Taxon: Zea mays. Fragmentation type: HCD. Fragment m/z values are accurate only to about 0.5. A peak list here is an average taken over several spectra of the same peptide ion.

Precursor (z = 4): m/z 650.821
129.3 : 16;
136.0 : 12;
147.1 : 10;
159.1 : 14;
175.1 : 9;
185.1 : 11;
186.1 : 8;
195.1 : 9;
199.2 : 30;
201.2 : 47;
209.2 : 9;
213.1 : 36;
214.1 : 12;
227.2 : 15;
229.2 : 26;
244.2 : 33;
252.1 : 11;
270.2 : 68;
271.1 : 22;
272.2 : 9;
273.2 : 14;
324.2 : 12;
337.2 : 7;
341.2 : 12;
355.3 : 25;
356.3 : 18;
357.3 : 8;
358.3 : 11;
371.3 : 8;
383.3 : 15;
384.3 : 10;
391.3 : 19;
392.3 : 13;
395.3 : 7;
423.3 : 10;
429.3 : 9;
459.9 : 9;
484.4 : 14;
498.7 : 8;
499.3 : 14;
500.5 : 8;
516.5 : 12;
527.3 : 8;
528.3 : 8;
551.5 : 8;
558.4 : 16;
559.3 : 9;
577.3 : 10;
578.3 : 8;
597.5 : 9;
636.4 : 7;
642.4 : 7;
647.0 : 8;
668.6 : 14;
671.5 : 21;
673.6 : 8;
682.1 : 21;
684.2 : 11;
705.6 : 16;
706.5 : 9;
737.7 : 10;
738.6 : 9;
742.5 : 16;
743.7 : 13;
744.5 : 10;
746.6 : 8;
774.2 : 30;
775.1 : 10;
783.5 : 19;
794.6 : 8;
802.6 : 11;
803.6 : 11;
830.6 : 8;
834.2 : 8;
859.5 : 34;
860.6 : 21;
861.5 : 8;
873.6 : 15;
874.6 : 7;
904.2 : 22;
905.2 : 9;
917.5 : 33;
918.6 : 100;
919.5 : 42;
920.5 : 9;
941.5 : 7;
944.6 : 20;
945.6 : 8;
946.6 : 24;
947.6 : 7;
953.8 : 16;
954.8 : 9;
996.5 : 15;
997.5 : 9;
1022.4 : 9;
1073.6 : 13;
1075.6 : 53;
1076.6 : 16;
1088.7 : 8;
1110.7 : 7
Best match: TGNVWHVFIHGDQLHGMLYGYR (near certain)
Calculated monoisotopic mass: 2599.2543 Da; Explained intensity: 18%; Backbone bonds with an ion: 12 of 21; Source protein: Isoamylase SU1, chloroplastic (SU1, O22637); Location: 137-158
Explained peaks: y1 = 175.1, y3 = 395.3, y5 = 671.5, y6 = 802.6, y7 = 859.5, y8 = 996.5, y12++ = 705.6, y13++ = 774.2, y14++ = 830.6, y15++ = 904.2, b3 = 273.2, b8 = 941.5, b13++ = 746.6, b12-H2O++ = 673.6, y4 or b5 = 558.4, y17++ or b18++ = 1022.4, imm. Y = 136.0, y7 iso1 = 860.6, y8 iso1 = 997.5